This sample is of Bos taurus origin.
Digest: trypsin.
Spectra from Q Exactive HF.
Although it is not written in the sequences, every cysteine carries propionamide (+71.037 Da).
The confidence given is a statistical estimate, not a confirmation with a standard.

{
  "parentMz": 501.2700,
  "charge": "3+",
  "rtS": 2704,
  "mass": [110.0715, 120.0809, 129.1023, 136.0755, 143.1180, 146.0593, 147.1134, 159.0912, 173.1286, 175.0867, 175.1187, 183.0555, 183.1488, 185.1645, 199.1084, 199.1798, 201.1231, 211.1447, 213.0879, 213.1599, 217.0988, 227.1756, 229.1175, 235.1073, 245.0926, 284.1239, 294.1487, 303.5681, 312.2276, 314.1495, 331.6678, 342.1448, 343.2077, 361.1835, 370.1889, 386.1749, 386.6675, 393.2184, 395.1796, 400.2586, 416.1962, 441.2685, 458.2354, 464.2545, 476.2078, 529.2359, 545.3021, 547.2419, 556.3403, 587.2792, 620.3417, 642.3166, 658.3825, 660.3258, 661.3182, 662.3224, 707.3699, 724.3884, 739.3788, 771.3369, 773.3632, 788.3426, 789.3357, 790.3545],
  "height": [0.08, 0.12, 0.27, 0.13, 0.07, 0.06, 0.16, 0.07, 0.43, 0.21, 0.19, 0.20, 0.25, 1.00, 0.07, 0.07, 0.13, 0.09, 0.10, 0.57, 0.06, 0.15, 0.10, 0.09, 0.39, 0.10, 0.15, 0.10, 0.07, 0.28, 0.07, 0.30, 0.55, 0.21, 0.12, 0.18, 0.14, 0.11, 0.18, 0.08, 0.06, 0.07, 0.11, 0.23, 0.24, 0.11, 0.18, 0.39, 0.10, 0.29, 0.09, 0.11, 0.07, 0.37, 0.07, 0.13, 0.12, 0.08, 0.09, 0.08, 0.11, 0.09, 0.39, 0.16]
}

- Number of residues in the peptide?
  It has 15 residues.

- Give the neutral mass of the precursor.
  1500.788 Da, where the mass equals 3 times (m/z − 1.00728).

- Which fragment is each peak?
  {"y1-H2O+": 129.1023, "y1+": 147.1134, "a2+": 185.1645, "b2+": 213.1599, "internal-PDA": 284.1239, "y2+": 294.1487, "b3+": 312.2276, "y3+": 393.2184, "y4-CH4SO+": 400.2586, "b4+": 441.2685, "y4+": 464.2545, "y12-NH3++": 587.2792, "y6+": 620.3417, "y7+": 707.3699, "b7+": 724.3884}

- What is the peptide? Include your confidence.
  1) VLVEPDAASGVAVM[Oxidation]K, probability 99%

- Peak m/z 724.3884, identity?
  m/z 724.3884 is due to b7+, that is, the first 7 residues (VLVEPDA), charge 1+.

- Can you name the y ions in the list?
  y1, y2, y3, y4, y6 and y7.